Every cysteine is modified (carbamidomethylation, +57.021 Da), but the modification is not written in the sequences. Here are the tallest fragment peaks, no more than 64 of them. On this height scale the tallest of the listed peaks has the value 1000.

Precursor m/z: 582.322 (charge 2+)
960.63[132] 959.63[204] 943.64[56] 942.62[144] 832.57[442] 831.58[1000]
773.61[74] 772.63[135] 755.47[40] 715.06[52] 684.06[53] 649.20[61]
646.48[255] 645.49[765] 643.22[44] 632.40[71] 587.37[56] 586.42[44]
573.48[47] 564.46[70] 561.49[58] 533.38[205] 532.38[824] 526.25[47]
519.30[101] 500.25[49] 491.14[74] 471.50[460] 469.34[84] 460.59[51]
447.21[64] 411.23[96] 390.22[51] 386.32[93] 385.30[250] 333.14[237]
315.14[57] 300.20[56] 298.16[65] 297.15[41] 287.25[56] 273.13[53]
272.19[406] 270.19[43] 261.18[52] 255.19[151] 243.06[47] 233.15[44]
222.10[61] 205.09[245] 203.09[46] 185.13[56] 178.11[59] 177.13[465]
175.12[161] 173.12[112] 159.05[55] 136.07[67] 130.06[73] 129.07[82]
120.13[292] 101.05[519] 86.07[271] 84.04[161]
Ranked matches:
1) GFQWLFLPR, probability 99%
Mods: none; Chemical formula: C59H82N14O11; Monoisotopic mass: 1162.6287 Da; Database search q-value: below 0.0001; Taxon: Toxoplasma gondii
Ions assigned: y1 +R (175.12) | y2 +P (272.19) | y3 +L (385.30) | y4 +F (532.38) | y5 +L (645.49) | y6 +W (831.58) | y7 +Q (959.63) | b2 +GF (205.09) | b3 +Q (333.14) | b4 +W (519.30) | b5 +L (632.40) | y2-NH3 (255.19) | y7-NH3 (942.62) | b3-H2O (315.14) | a2 (177.13) | prec-H2O^2 (573.48) | L/I immonium (86.07) | F immonium (120.13) | W immonium (159.05) | y3 iso1 (386.32) | y4 iso1 (533.38) | y5 iso1 (646.48) | y6 iso1 (832.57) | y7-NH3 iso1 (943.64) | y7 iso1 (960.63)

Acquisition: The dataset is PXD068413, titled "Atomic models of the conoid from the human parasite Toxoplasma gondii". Sample source (organism): Toxoplasma gondii. The protein sample was treated with trypsin for digestion. MS used: Orbitrap Eclipse. MS2 resolution: low (0.5 m/z tolerance).